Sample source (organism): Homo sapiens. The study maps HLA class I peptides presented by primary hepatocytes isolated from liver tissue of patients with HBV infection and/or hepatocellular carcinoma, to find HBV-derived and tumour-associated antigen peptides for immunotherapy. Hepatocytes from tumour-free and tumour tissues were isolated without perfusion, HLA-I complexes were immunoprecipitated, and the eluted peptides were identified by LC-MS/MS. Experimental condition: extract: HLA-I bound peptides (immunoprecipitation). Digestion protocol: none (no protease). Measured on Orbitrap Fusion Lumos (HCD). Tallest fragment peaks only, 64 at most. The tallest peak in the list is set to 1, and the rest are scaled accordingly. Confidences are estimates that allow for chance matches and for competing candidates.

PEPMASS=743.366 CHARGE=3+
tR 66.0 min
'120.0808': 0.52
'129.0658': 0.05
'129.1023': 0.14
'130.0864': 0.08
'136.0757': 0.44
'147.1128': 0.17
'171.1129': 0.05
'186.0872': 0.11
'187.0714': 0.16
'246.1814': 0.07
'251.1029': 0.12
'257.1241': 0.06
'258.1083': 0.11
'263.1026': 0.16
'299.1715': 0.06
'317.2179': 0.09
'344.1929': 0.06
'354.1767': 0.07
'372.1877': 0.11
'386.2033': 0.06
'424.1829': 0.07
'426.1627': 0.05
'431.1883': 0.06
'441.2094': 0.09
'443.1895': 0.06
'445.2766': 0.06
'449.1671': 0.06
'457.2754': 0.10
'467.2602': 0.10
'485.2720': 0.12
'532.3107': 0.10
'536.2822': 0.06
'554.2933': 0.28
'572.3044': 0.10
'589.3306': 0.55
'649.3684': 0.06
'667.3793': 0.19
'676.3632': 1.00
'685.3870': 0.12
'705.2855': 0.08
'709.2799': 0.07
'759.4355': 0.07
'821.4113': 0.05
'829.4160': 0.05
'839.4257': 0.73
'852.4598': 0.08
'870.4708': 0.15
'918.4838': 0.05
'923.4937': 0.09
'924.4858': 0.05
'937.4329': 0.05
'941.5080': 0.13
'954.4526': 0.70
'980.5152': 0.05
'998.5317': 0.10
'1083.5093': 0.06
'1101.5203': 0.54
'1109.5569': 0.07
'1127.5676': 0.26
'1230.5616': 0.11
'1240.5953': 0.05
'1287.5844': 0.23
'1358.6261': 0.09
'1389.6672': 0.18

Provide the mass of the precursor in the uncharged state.
By the relation M = (m/z − 1.00728) × 3, M is 2227.076 Da.

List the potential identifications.
- LGSGGLSIGQAGEFDYSGSQAVK - 0.99

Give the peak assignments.
y1 at 147.1128 | y2 at 246.1814 | y3 at 317.2179 | y4 at 445.2766 | y5 at 532.3107 | y6 at 589.3306 | y7 at 676.3632 | y8 at 839.4257 | y9 at 954.4526 | y10 at 1101.5203 | y11 at 1230.5616 | y12 at 1287.5844 | y13 at 1358.6261 | b2 at 171.1129 | b5 at 372.1877 | b6 at 485.2720 | b7 at 572.3044 | b8 at 685.3870 | b10 at 870.4708 | b11 at 941.5080 | b12 at 998.5317 | b13 at 1127.5676 | b15 at 1389.6672 | y1-H2O at 129.1023 | y1-NH3 at 130.0864 | y8-H2O at 821.4113 | y9-NH3 at 937.4329 | y10-H2O at 1083.5093 | b5-H2O at 354.1767 | b6-H2O at 467.2602 | b7-H2O at 554.2933 | b8-H2O at 667.3793 | b10-H2O at 852.4598 | b11-H2O at 923.4937 | b11-NH3 at 924.4858 | b12-H2O at 980.5152 | b13-H2O at 1109.5569 | a5 at 344.1929 | a6 at 457.2754 | int. AG at 129.0658 | int. GQ at 186.0872 | int. GE at 187.0714 | int. YS at 251.1029 | int. GQA at 257.1241 | int. AGE at 258.1083 | int. FD at 263.1026 | int. IGQ at 299.1715 | int. SIGQ at 386.2033 | int. FDY at 426.1627 | int. GEFD at 449.1671 | imm(F) at 120.0808 | imm(Y) at 136.0757

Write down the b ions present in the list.
b2, b5, b6, b7, b8, b10, b11, b12, b13 and b15.

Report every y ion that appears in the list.
y1, y2, y3, y4, y5, y6, y7, y8, y9, y10, y11, y12 and y13.